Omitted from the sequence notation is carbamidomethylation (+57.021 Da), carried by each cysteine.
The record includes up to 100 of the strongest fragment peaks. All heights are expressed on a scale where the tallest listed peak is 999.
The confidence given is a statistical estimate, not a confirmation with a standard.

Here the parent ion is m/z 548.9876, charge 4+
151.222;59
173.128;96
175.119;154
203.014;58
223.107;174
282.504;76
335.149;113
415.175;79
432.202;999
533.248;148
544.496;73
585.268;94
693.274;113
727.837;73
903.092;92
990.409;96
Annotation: -
Putative peptide: unidentified
Measured neutral mass: 2191.921 Da

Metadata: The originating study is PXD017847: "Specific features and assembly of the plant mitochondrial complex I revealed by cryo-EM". This one is from Brassica oleracea var. botrytis. The spectra were recorded on Q Exactive.